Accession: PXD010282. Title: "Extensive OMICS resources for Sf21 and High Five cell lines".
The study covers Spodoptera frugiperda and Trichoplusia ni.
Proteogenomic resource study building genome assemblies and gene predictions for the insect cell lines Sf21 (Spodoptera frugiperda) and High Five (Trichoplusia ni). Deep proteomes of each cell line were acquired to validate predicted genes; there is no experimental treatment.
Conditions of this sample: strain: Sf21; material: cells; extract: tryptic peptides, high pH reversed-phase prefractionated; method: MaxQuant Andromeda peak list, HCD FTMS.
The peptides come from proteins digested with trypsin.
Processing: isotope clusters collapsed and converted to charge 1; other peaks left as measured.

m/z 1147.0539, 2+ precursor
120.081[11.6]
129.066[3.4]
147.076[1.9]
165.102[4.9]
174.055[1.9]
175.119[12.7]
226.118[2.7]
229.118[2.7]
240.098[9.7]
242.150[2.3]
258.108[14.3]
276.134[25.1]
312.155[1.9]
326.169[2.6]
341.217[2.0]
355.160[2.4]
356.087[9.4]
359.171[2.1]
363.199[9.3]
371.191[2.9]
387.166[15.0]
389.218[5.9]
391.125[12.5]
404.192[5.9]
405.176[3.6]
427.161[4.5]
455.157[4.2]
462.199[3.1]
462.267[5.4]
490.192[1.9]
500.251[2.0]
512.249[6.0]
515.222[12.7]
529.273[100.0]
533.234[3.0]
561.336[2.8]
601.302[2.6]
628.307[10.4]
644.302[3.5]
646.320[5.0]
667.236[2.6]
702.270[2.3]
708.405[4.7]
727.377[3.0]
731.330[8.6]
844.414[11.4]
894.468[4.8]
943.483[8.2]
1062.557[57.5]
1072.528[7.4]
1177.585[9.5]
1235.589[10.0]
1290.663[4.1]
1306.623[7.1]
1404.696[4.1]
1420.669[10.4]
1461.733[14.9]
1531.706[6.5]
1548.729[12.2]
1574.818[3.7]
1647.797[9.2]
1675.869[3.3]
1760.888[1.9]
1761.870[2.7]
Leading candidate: EQFQLVQNAYEVLSDPQER [near certain, 99%]
Modifications: none
Chemical formula: C100H153N27O35
Calculated mass: 2292.1022 Da
Matched intensity: 65%
Bond coverage: 15 of 18
Precursor neutral mass: 2292.093 Da
Order not shown by the fragments: E1-Q2, P16-E18
Interpreted peaks:
120.081[11.6] (immonium F)
129.066[3.4] (?)
147.076[1.9] (?)
165.102[4.9] (?)
174.055[1.9] (?)
175.119[12.7] (y1)
226.118[2.7] (internal-PQ)
229.118[2.7] (internal-EV)
240.098[9.7] (b2-H2O)
242.150[2.3] (internal-QL)
258.108[14.3] (b2)
276.134[25.1] (internal-QF)
312.155[1.9] (?)
326.169[2.6] (?)
341.217[2.0] (internal-QLV)
355.160[2.4] (internal-PQE)
356.087[9.4] (?)
359.171[2.1] (?)
363.199[9.3] (?)
371.191[2.9] (?)
387.166[15.0] (b3-H2O)
389.218[5.9] (internal-FQL)
391.125[12.5] (?)
404.192[5.9] (internal-QFQ)
405.176[3.6] (b3)
427.161[4.5] (?)
455.157[4.2] (?)
462.199[3.1] (?)
462.267[5.4] (?)
490.192[1.9] (?)
500.251[2.0] (?)
512.249[6.0] (y4-NH3)
515.222[12.7] (b4-H2O)
529.273[100.0] (y4)
533.234[3.0] (b4)
561.336[2.8] (?)
601.302[2.6] (?)
628.307[10.4] (b5-H2O)
644.302[3.5] (y5)
646.320[5.0] (b5)
667.236[2.6] (?)
702.270[2.3] (?)
708.405[4.7] (?)
727.377[3.0] (b6-H2O)
731.330[8.6] (y6)
844.414[11.4] (y7)
894.468[4.8] (?)
943.483[8.2] (y8)
1062.557[57.5] (?)
1072.528[7.4] (y9)
1177.585[9.5] (?)
1235.589[10.0] (y10)
1290.663[4.1] (?)
1306.623[7.1] (y11)
1404.696[4.1] (?)
1420.669[10.4] (y12)
1461.733[14.9] (?)
1531.706[6.5] (y13-NH3)
1548.729[12.2] (y13)
1574.818[3.7] (?)
1647.797[9.2] (y14)
1675.869[3.3] (?)
1760.888[1.9] (y15)
1761.870[2.7] (?)